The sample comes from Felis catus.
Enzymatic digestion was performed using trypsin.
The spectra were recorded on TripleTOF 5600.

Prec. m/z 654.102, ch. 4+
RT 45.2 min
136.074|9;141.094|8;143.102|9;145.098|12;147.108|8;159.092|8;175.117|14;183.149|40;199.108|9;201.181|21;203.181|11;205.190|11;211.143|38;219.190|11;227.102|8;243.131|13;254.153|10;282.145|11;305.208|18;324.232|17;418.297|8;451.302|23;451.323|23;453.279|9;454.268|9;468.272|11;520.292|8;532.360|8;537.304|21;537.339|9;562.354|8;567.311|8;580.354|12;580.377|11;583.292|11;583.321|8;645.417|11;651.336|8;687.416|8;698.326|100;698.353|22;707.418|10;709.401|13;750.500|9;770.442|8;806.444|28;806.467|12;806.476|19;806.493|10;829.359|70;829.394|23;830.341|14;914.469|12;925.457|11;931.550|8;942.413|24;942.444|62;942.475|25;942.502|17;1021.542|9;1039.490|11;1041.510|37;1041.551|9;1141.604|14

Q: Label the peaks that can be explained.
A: {"y1": 451.323, "y2": 580.354, "y3": 709.401, "y4": 806.467, "y6": 1021.542, "b1": 468.272, "b2": 583.292, "b3": 698.326, "b4": 829.359, "b5": 942.444, "b6": 1041.510, "y2-H2O": 562.354, "PIIEN internal": 567.311, "Y immonium": 136.074, "tag ion": 305.208}

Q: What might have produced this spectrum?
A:
* [+304.2054]-YDDMLVVPIIENTPEEK[+304.2054]	high

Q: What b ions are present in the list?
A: b1, b2, b3, b4, b5 and b6.

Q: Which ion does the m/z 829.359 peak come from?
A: Assignment for m/z 829.359: b4, i.e. the first 4 residues (YDDM), charge 1+.

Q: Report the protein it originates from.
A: Methylthioribulose-1-phosphate dehydratase (APIP, A0ABI7YLJ1), residues 139 to 155.